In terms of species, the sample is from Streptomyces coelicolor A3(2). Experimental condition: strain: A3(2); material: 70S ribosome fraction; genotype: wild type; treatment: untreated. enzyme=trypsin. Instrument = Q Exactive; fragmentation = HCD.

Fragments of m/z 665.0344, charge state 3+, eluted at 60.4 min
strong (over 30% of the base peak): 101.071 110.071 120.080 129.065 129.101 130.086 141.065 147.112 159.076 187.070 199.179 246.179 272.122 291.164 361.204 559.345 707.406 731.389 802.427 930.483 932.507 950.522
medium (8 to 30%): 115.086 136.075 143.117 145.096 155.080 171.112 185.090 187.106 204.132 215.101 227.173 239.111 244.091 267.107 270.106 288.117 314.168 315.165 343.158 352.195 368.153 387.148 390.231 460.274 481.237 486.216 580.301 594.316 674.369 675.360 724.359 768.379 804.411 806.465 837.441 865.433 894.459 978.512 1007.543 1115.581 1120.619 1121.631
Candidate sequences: {"IILTHEVSGLGAAGDVVDVK": "almost certain, 99%"}
Mass error: -3.9 ppm | Bonds covered: 14 of 19 | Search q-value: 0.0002 | Precursor neutral mass: 1992.081 Da | Order not fixed by the main ion series: L3-E6, S8-G9
Marked peaks: 129.101 = y1-H2O, 110.071 = imm H, 731.389 = y7, 246.179 = y2, 199.179 = a2, 147.112 = y1, 130.086 = y1-NH3, 802.427 = y8, 707.406 = b6, 950.522 = b9, 361.204 = y3, 930.483 = y10, 932.507 = b9-H2O, 101.071 = internal GA-CO, 272.122 = internal GDV, 129.065 = internal GA, 559.345 = y5, 460.274 = y4, 227.173 = b2, 244.091 = internal AGD, 187.106 = internal VS, 239.111 = internal TH, 315.165 = internal SGLG, 481.237 = internal LTHE, 314.168 = internal DVV, 171.112 = internal GL, 267.107 = internal HE, 806.465 = b7, 215.101 = internal DV, 343.158 = internal AGDV, 143.117 = internal GL-CO, 1121.631 = b11 iso1, 1120.619 = b11, 368.153 = internal THE, 352.195 = internal LTH, 768.379 = y16-NH3(2+), 674.369 = y6, 594.316 = y13(2+)
Probable second peptide in the scan: ADTTADAYAHIQEAFVSGK/3 at m/z 665.65, with 187.070 = b2, 204.132 = y2, 288.117 = b3, 291.164 = y3, 390.231 = y4, 865.433 = y8, 1115.581 = y10